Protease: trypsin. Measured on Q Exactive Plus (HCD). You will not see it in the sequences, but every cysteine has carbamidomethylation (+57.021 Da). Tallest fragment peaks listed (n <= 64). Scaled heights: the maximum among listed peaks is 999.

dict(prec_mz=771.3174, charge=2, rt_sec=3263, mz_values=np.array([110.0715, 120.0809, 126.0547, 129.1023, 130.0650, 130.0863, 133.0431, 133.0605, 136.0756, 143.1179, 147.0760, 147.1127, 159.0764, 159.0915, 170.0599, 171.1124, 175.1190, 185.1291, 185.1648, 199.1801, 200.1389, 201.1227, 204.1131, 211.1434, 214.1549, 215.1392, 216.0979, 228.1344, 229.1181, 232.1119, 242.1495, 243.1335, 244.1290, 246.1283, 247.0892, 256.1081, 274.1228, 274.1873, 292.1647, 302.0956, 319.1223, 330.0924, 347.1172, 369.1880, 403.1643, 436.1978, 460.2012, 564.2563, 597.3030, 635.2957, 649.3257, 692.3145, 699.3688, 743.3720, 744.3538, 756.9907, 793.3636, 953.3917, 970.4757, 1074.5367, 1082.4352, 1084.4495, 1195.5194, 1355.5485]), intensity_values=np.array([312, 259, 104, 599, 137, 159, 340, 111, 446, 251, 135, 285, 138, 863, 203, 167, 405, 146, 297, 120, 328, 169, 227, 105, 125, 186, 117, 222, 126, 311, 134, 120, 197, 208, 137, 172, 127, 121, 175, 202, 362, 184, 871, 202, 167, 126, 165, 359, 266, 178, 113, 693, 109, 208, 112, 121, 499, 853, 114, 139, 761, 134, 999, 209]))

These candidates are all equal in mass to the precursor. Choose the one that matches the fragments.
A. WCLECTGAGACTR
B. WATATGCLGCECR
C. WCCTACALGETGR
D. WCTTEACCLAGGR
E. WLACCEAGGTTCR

A fits best.

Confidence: 99%
Identified fragments: y11 (1195.52); b2 (347.12); immonium W (159.09); y9 (953.39); y10 (1082.44); y7 (692.31); y8 (793.36); y1 (175.12); a2 (319.12); y5 (564.26); immonium C(cam) (133.04); y12 (1355.55); internal CL-CO (246.13); internal LE-CO (215.14); y6 (635.30); internal CLE (403.16); b3 (460.20); internal TG (159.08); internal CL (274.12); y3 (436.20); internal LE (243.13)